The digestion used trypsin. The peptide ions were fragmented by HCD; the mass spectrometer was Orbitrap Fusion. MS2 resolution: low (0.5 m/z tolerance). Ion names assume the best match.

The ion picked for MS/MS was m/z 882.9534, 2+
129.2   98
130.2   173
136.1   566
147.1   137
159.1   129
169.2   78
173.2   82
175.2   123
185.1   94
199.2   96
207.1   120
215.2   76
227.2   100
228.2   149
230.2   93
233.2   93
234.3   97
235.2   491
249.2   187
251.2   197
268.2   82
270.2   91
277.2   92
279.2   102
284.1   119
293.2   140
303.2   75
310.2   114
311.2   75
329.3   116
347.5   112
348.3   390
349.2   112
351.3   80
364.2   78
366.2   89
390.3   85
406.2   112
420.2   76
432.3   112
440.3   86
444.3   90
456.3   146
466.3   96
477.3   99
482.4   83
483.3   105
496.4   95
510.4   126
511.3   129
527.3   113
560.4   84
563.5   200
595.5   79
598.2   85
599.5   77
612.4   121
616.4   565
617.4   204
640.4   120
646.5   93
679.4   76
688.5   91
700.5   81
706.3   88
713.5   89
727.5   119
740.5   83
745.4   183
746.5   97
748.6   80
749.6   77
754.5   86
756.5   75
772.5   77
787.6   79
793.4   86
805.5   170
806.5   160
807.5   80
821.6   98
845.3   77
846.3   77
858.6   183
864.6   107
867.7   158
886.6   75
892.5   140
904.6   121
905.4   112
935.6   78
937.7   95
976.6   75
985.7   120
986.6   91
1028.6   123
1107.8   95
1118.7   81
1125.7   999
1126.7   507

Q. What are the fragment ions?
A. y1 +K at 147.1; y2 +S at 234.3; y4 +GV at 390.3; y6 +PE at 616.4; y7 +E at 745.4; y8 +L at 858.6; y10 +GL at 1028.6; y11 +P at 1125.7; y11(2+) at 563.5; b2 +YA at 235.2; b3 +L at 348.3; b4 +Y at 511.3; b5 +E at 640.4; y1-18 at 129.2; y1-17 at 130.2; y6-17 at 599.5; a2 at 207.1; a4 at 483.3; a5 at 612.4; y6 isotope at 617.4; y7 isotope at 746.5; y11 isotope at 1126.7

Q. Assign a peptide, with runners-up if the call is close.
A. YALYEPGLLEPEGVSK - 0.99

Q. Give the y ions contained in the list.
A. y1, y2, y4, y6, y7, y8, y10 and y11.